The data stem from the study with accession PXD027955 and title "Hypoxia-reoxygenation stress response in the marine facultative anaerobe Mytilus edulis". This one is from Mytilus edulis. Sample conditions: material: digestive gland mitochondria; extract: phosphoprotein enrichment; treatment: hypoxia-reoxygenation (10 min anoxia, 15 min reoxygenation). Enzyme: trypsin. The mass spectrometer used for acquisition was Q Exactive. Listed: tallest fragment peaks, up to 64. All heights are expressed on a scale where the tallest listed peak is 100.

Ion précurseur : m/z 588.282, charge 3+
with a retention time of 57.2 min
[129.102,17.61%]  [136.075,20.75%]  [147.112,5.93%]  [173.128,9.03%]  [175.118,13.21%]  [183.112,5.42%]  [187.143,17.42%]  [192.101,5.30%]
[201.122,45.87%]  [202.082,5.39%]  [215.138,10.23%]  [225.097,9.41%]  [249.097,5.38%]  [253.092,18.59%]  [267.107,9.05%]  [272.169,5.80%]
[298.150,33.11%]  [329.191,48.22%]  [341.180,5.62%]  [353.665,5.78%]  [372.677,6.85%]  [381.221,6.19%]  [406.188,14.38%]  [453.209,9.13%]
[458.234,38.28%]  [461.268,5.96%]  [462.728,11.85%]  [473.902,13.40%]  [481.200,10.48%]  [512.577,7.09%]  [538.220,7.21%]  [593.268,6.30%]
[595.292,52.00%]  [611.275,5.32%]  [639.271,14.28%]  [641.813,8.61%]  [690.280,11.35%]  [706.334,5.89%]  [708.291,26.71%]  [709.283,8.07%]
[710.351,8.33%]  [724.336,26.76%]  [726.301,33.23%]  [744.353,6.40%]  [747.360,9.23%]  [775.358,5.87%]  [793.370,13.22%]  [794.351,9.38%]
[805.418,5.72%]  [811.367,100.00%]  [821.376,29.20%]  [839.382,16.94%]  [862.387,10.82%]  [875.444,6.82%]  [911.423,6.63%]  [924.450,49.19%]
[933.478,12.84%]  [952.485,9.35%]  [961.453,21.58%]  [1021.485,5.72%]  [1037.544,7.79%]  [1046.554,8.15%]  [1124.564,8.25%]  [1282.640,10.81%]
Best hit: DIDHGTSILSEHEGPR
Probability: 99%
Could also be: n/a
Modifications: none; Theoretical neutral mass: 1761.8282 Da; Explained intensity: 73%; Bond coverage: 13 of 15; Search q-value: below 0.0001; Order not fixed by the main ion series: D1-D3
Assigned peaks: y1 (175.118) | a2 (201.122) | DH-CO internal (225.097) | EH-H2O internal (249.097) | DH internal (253.092) | EH internal (267.107) | y2 (272.169) | y5^2 (298.150) | y3 (329.191) | y6-H2O^2 (353.665) | y7^2 (406.188) | a4 (453.209) | y4 (458.234) | y8^2 (462.728) | y13^3 (473.902) | b4 (481.200) | b5 (538.220) | y5 (595.292) | a6 (611.275) | b6 (639.271) | y12^2 (641.813) | y6-H2O (706.334) | b7-H2O (708.291) | y13^2 (710.351) | y6 (724.336) | b7 (726.301) | y7-NH3 (794.351) | y7 (811.367) | b8-H2O (821.376) | b8 (839.382) | y8 (924.450) | b10-H2O (1021.485) | y9 (1037.544) | y10 (1124.564) | y12 (1282.640)